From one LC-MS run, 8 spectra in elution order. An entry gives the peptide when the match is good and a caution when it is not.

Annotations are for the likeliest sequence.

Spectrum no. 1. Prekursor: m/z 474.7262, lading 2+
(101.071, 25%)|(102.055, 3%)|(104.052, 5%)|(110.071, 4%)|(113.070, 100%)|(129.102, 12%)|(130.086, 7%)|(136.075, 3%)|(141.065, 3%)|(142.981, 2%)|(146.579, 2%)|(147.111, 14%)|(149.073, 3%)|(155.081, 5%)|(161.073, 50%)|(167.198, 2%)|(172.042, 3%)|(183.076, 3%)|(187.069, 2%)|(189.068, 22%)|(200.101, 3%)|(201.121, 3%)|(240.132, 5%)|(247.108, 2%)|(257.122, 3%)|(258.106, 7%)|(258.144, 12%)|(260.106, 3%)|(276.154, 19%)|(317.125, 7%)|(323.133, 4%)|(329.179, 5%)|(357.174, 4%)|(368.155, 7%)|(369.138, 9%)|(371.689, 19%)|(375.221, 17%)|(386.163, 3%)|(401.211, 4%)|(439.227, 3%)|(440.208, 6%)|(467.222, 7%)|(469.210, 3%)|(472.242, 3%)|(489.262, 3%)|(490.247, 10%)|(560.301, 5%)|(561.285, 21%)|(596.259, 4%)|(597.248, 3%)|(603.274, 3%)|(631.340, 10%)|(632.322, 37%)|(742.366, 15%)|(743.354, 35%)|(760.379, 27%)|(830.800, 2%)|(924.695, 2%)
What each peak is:
- 147.11: y1 +K
- 276.15: y2 +E
- 375.22: y3 +V
- 490.25: y4 +N[Deamidated]
- 561.29: y5 +A
- 632.32: y6 +A
- 760.38: y7 +Q
- 189.07: b2 +GM
- 317.13: b3 +Q
- 129.10: y1-H2O
- 130.09: y1-NH3
- 258.14: y2-H2O
- 472.24: y4-H2O
- 742.37: y7-H2O
- 743.35: y7-NH3
- 371.69: y7-H2O(2+)
- 161.07: a2
- 187.07: int AN[Deamidated]
- 200.10: int QA
- 258.11: int AAN[Deamidated]
- 260.11: int MQ
- 357.17: int AAN[Deamidated]V
- 386.16: int QAAN[Deamidated]
- 101.07: imm(Q)
- 102.06: imm(E)
- 104.05: imm(M)
Candidates, best first:
#1 GMQAAN[Deamidated]VEK, 98%
Mods: deamidation on N6
Calculated mass: 947.4382 Da
From protein: Cold-shock protein (GXM18_07700, A0ABX6J5K1)
Measured neutral mass: 947.438 Da
Residues whose order the peaks leave open: G1-M2

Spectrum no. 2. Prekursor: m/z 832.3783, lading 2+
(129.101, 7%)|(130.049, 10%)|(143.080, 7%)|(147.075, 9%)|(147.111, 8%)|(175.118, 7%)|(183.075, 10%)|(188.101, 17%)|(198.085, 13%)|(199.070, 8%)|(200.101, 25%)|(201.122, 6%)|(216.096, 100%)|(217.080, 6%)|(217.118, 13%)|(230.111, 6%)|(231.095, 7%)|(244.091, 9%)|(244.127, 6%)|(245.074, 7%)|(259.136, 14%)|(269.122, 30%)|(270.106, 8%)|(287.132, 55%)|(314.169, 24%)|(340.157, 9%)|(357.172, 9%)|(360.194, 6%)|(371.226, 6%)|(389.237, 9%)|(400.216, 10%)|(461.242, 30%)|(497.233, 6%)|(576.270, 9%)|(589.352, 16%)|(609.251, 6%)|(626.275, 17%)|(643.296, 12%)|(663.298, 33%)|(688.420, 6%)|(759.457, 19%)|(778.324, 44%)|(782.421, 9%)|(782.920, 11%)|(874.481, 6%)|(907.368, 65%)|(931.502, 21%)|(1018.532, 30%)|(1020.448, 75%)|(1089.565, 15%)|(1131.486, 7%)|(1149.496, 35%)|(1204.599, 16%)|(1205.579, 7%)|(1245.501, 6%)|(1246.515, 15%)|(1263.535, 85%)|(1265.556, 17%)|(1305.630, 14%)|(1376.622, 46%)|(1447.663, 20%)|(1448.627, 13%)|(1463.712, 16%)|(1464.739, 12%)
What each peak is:
- 175.12: y1 +R
- 360.19: y3 +AN
- 461.24: y4 +T
- 576.27: y5 +D
- 663.30: y6 +S
- 778.32: y7 +D
- 907.37: y8 +E
- 1020.45: y9 +L
- 1149.50: y10 +E
- 1263.54: y11 +N
- 1376.62: y12 +L
- 1447.66: y13 +A
- 216.10: b2 +NT
- 287.13: b3 +A
- 400.22: b4 +L
- 643.30: b6 +NE
- 1131.49: y10-H2O
- 1246.52: y11-NH3
- 198.09: b2-H2O
- 199.07: b2-NH3
- 269.12: b3-H2O
- 270.11: b3-NH3
- 497.23: b5-NH3
- 626.28: b6-NH3
- 188.10: a2
- 259.14: a3
- 217.08: int DT
- 244.09: int NE
- 245.07: int ED
- 357.17: int LNE
Candidates, best first:
#1 NTALNELEDSDTANR isolated at M+1, 99%
Mods: none
Calculated mass: 1661.7493 Da
From protein: Uncharacterized protein (GXM18_17935, A0ABX6JEP0)
Measured neutral mass: 1662.742 Da (M+1 peak)
Residues whose order the peaks leave open: N1-T2, A13-N14

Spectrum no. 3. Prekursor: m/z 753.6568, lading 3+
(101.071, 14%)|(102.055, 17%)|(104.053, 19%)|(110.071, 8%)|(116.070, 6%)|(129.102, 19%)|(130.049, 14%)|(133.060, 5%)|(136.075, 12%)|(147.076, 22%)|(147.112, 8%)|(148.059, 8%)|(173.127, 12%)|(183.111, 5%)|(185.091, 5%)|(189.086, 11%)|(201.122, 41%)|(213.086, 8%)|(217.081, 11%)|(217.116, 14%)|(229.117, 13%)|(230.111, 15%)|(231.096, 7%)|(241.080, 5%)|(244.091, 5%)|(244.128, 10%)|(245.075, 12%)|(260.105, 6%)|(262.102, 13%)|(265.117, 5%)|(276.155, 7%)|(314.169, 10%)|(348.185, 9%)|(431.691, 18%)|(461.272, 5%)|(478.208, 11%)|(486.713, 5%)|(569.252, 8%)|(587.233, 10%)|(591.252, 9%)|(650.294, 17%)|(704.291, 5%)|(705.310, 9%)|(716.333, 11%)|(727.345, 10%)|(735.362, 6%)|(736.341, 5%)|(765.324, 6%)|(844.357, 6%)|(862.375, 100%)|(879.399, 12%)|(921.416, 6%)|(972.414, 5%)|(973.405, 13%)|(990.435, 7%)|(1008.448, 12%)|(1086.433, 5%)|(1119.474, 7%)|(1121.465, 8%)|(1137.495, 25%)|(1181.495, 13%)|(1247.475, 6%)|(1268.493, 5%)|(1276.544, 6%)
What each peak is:
- 147.11: y1 +K
- 276.16: y2 +E
- 478.21: y4 +SD
- 650.29: y6 +TA
- 765.32: y7 +D
- 862.38: y8 +P
- 431.69: y8(2+)
- 990.44: y9 +Q
- 1121.47: y10 +M
- 217.08: b2 +SE
- 879.40: b7
- 1008.45: b8 +E
- 1137.50: b9 +E
- 569.25: b9(2+)
- 129.10: y1-H2O
- 231.10: y4-NH3(2+)
- 844.36: y8-H2O
- 972.41: y9-H2O
- 973.41: y9-NH3
- 486.71: y9-H2O(2+)
- 1119.47: b9-H2O
- 189.09: a2
- 185.09: int PD-CO
- 213.09: int PD
- 245.08: int DE
- 260.11: int MQ
- 587.23: int PDTASD
- 101.07: imm(Q)
- 102.06: imm(E)
- 104.05: imm(M)
- 136.08: imm(Y)
Candidates, best first:
#1 SEEKELYEEMQPDTASDEK isolated at M+1, 98%
Mods: none
Calculated mass: 2256.9580 Da
From protein: Protein GrpE (grpE, A0ABX6JFP7)
Measured neutral mass: 2257.949 Da (M+1 peak)
Residues whose order the peaks leave open: S1-E2, E3-Y7, T14-A15, S16-D17

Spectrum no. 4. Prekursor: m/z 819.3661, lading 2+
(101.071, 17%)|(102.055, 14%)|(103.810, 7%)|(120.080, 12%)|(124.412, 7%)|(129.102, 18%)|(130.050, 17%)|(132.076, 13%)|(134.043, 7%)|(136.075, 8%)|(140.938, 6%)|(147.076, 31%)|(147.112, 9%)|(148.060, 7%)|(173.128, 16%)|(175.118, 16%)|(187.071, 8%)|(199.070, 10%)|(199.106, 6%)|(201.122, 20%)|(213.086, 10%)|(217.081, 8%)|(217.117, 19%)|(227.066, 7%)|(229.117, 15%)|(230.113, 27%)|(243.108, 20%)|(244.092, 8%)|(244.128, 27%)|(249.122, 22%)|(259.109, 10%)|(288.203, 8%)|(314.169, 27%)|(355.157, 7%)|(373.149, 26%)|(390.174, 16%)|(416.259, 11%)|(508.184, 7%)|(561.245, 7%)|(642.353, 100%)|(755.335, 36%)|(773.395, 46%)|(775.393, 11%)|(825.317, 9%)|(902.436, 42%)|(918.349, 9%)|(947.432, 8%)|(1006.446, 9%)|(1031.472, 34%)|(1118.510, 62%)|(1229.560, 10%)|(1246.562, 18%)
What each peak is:
- 175.12: y1 +R
- 288.20: y2 +I
- 416.26: y3 +Q
- 642.35: y5 +PE
- 773.40: y6 +M
- 902.44: y7 +E
- 1031.47: y8 +E
- 1118.51: y9 +S
- 1246.56: y10 +Q
- 259.11: b2-H2O
- 373.15: b3-H2O
- 102.06: a1
- 249.12: a2
- 199.07: int SE-H2O
- 217.08: int SE
- 243.11: int NQ
- 355.16: int PEQ
- 390.17: int FNQ
- 101.07: imm(Q)
- 120.08: imm(F)
Candidates, best first:
#1 EFNQSEEMPEQIR isolated at M+1, 99%
Mods: none
Calculated mass: 1635.7199 Da
From protein: Transcription antitermination protein NusB (nusB, A0ABX6JG57)
Measured neutral mass: 1636.718 Da (M+1 peak)
Residues whose order the peaks leave open: E1-N3, P9-E10

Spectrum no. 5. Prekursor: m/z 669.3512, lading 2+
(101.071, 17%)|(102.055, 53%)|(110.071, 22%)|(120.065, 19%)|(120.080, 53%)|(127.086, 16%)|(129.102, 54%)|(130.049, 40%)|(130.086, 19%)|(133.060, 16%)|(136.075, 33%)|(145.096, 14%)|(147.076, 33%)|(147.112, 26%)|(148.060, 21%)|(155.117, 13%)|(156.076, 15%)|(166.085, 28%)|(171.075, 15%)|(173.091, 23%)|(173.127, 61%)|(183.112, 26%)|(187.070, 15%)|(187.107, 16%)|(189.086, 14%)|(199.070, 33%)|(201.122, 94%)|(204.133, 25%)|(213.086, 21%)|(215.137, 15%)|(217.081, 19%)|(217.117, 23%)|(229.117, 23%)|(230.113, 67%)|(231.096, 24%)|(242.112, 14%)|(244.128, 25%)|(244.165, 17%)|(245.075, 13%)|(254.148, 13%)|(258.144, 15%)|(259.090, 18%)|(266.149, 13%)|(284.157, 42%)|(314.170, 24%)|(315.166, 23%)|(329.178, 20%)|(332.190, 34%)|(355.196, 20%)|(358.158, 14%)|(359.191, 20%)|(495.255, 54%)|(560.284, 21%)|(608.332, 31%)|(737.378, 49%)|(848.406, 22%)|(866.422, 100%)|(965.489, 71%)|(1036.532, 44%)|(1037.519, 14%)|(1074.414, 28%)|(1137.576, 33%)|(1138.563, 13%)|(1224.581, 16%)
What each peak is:
- 147.11: y1 +K
- 204.13: y2 +G
- 332.19: y3 +Q
- 495.26: y4 +Y
- 608.33: y5 +I
- 737.38: y6 +E
- 866.42: y7 +E
- 965.49: y8 +V
- 1036.53: y9 +A
- 1137.58: y10 +T
- 201.12: b2 +LS
- 129.10: y1-H2O
- 130.09: y1-NH3
- 187.11: y2-NH3
- 315.17: y3-NH3
- 848.41: y7-H2O
- 560.28: y10-H2O(2+)
- 183.11: b2-H2O
- 284.16: b3-H2O
- 355.20: b4-H2O
- 173.13: a2
- 145.10: int TA-CO
- 171.08: int ST-H2O
- 173.09: int TA
- 189.09: int ST
- 229.12: int VE
- 231.10: int EE-CO
- 259.09: int EE
- 358.16: int VEE
- 359.19: int STAV
- 101.07: imm(Q)
- 102.06: imm(E)
- 136.08: imm(Y)
Candidates, best first:
#1 LSTAVEEIYQGK, 99%
Mods: none
Calculated mass: 1336.6874 Da
From protein: DNA-directed RNA polymerase subunit omega (rpoZ, A0ABX6J3U9)
Measured neutral mass: 1336.688 Da
Residues whose order the peaks leave open: L1-S2

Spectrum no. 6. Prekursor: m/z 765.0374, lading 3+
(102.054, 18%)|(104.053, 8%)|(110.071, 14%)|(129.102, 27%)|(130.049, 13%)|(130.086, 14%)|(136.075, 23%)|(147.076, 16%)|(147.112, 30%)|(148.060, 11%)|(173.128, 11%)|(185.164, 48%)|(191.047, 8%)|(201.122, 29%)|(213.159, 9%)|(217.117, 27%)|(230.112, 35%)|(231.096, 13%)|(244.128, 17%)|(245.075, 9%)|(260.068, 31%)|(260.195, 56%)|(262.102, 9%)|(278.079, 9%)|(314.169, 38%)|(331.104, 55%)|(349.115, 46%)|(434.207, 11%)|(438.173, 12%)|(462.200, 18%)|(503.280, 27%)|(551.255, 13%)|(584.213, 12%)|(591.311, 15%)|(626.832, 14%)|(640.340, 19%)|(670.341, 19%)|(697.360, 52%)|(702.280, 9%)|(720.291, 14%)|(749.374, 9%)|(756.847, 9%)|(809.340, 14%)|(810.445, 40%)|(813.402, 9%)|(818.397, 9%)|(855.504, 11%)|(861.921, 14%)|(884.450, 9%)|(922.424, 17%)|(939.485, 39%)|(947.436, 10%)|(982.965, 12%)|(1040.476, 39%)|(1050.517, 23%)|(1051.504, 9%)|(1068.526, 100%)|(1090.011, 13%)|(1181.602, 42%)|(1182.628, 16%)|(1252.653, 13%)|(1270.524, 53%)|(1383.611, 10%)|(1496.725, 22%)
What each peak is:
- 884.45: y7
- 1496.73: y12
- 947.44: y15(2+) +MEH
- 982.97: y16(2+) +A
- 1040.48: y17(2+) +D
- 1090.01: y18(2+) +V
- 213.16: b2 +LV
- 1252.65: y10-H2O
- 185.16: a2
- 102.05: imm(E)
- 104.05: imm(M)
- 110.07: imm(H)
- 136.08: imm(Y)
Candidates, best first:
#1 LVDAMEHPEKEEYANFTIR isolated at M+1, 65%
Measured neutral mass: 2292.090 Da (M+1 peak)

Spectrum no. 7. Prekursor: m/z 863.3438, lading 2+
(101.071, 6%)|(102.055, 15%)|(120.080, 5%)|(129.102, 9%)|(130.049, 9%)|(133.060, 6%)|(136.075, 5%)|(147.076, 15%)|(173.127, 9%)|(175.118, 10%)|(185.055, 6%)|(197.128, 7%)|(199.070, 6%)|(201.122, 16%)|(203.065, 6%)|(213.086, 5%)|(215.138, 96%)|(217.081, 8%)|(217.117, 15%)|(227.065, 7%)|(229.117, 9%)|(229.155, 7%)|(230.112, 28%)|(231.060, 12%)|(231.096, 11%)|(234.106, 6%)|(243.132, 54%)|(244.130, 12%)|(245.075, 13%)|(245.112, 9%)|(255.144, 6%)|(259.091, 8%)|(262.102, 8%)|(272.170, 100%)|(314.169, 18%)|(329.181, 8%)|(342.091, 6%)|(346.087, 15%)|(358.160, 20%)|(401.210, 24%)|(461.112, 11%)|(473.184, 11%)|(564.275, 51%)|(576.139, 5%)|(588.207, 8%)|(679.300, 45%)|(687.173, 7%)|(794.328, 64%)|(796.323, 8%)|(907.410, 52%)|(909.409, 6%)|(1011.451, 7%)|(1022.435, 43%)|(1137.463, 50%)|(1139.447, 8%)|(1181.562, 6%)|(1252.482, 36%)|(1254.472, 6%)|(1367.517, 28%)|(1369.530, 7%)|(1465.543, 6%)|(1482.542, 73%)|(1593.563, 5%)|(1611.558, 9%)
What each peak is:
- 175.12: y1 +R
- 272.17: y2 +P
- 401.21: y3 +E
- 564.28: y4 +Y
- 679.30: y5 +D
- 794.33: y6 +D
- 907.41: y7 +L
- 1022.44: y8 +D
- 1137.46: y9 +D
- 1252.48: y10 +D
- 1367.52: y11 +D
- 1482.54: y12 +D
- 243.13: b2 +LE
- 358.16: b3 +D
- 473.18: b4 +D
- 588.21: b5 +D
- 255.14: y2-NH3
- 1593.56: y13-H2O
- 215.14: a2
- 201.12: int DL-CO
- 203.07: int DD-CO
- 217.08: int ED-CO
- 227.07: int ED-H2O
- 229.12: int DL
- 231.06: int DD
- 245.08: int ED
- 346.09: int DDD
- 461.11: int DDDD
- 102.06: imm(E)
- 136.08: imm(Y)
Candidates, best first:
#1 LEDDDDDLDDYEPR isolated at M+1, 99%
Mods: none
Calculated mass: 1723.6697 Da
From protein: Cell division protein SepF (sepF, A0ABX6J765)
Measured neutral mass: 1724.673 Da (M+1 peak)
Residues whose order the peaks leave open: L1-E2

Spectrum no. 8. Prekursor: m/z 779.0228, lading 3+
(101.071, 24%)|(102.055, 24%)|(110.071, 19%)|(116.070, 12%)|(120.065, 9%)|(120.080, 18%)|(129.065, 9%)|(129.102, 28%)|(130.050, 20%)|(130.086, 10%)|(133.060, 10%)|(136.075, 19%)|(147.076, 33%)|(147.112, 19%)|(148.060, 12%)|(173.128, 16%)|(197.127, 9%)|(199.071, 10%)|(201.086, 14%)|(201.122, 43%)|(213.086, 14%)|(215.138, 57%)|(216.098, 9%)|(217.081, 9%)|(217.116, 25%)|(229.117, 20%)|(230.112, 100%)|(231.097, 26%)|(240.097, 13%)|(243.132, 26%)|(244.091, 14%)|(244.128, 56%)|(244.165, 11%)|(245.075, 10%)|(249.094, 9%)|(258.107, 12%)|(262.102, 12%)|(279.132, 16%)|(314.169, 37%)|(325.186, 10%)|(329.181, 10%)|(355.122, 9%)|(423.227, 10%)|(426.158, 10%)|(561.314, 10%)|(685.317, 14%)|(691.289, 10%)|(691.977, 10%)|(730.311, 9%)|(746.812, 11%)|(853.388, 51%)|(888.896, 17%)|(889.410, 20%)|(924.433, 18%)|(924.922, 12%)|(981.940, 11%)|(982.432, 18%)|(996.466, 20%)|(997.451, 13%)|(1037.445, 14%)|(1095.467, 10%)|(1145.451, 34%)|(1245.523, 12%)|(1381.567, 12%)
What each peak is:
- 147.11: y1 +K
- 423.23: y3 +FE
- 685.32: y5 +FD
- 1145.45: y9
- 1381.57: y11 +HV
- 691.29: y11(2+)
- 853.39: y14(2+) +PVQ
- 888.90: y15(2+) +A
- 924.43: y16(2+) +A
- 981.94: y17(2+) +D
- 243.13: b2 +LE
- 129.10: y1-H2O
- 130.09: y1-NH3
- 746.81: y12-NH3(2+)
- 1037.45: y18-NH3(2+)
- 889.41: b16-H2O(2+)
- 215.14: a2
- 258.11: int DAA
- 325.19: int PVQ
- 561.31: int PVQHV
- 101.07: imm(Q)
- 102.06: imm(E)
- 110.07: imm(H)
- 120.08: imm(F)
Candidates, best first:
#1 LEQDAAPVQHVSEEDFDFEK isolated at M+2, 90%
#2 LEQ[Deamidated]DAAPVQHVSEEDFDFEK isolated at M+1, 5%
Mods: none
Calculated mass: 2332.0495 Da
From protein: ABC transporter permease (GXM18_26120, A0ABX6JEN3)
Measured neutral mass: 2334.047 Da (M+2 peak)
Residues whose order the peaks leave open: L1-E2, P7-Q9, H10-V11, S12-D15, F16-D17, F18-E19

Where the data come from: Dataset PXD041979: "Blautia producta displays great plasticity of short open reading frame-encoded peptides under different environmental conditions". This sample is of Blautia producta ATCC 27340 = DSM 2950 origin. The peptides come from proteins digested with trypsin. Spectra were acquired by HCD fragmentation.